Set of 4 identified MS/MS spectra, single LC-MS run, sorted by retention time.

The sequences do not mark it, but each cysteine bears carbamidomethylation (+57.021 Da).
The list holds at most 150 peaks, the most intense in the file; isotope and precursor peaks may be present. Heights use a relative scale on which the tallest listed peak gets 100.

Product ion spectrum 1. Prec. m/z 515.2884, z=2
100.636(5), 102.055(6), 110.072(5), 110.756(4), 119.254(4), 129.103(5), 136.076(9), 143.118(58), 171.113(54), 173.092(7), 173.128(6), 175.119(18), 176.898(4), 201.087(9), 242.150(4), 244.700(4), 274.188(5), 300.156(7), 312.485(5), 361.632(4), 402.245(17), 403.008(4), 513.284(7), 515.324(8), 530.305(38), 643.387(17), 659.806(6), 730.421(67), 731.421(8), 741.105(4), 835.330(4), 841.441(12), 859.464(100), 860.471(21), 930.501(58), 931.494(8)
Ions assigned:
mz,ion
175.119,y1
274.188,y2
402.245,y3
530.305,y4
643.387,y5
730.421,y6
859.464,y7
930.501,y8
171.113,b2
300.156,b3
143.118,a2
173.092,int AE-28
201.087,int AE
242.150,int LQ
102.055,imm(E)
731.421,y6+i
860.471,y7+i
Sequence: VAESLQQVR, probability 99%
Monoisotopic mass: 1028.5615 Da
Precursor error: +0.8 ppm
Bonds covered: 8 of 8
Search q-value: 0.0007
Taxon: Homo sapiens

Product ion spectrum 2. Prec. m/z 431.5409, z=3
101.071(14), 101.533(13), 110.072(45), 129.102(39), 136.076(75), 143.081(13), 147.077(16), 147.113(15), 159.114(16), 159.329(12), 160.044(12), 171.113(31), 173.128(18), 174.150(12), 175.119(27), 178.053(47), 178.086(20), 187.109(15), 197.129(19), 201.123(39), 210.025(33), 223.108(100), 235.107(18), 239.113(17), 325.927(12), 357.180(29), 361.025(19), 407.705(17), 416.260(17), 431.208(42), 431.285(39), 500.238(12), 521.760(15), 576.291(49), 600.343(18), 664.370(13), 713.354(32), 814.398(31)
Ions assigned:
mz,ion
175.119,y1
416.260,y3
576.291,y4
713.354,y5
357.180,y5(2+)
814.398,y6
407.705,y6(2+)
521.760,y8(2+)
223.108,a2
239.113,int TH
101.071,imm(Q)
110.072,imm(H)
136.076,imm(Y)
Sequence: SYDLTHCLQR, probability 99%
Monoisotopic mass: 1291.5979 Da
Precursor error: +2.3 ppm
Bonds covered: 6 of 9
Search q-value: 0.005

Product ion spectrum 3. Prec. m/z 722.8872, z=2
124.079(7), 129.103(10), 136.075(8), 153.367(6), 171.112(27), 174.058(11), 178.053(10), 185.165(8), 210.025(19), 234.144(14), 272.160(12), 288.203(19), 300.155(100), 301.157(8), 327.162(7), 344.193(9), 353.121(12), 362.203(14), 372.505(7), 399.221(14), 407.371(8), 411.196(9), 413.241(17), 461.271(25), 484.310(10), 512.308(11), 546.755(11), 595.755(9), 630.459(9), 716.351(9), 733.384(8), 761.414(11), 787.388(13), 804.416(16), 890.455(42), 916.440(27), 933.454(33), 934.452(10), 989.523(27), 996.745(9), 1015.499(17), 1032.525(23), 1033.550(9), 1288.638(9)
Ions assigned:
mz,ion
234.144,y2
362.203,y3
461.271,y4
733.384,y6
804.416,y7
933.454,y8
1032.525,y9
171.112,b2
300.155,b3
413.241,b4
512.308,b5
129.103,y1-18
344.193,y3-18
716.351,y6-17
787.388,y7-17
916.440,y8-17
1015.499,y9-17
272.160,a3
484.310,a5
399.221,int GELV
301.157,b3+i
934.452,y8+i
Sequence: IGELVEADR[Deamidated]VQSK, probability 90%
Monoisotopic mass: 1443.7569 Da
Precursor error: +2.0 ppm
Bonds covered: 9 of 12
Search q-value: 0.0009

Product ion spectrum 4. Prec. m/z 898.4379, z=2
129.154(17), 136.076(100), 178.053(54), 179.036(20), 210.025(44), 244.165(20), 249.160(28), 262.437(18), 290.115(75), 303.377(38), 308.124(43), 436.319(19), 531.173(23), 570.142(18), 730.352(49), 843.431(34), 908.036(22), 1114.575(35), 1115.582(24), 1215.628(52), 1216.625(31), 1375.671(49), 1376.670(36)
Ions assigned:
mz,ion
244.165,y2
730.352,y7
843.431,y8
1114.575,y11
1215.628,y12
1375.671,y13
308.124,b3
290.115,b3-18
136.076,imm(Y)
1115.582,y11+i
1216.625,y12+i
1376.670,y13+i
Sequence: GSYICTGTLLNNGNSPK, probability 90%
Monoisotopic mass: 1794.8570 Da
Precursor error: +2.3 ppm
Bonds covered: 7 of 16
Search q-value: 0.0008

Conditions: Protease used: trypsin. Spectra were recorded on Q Exactive using HCD fragmentation.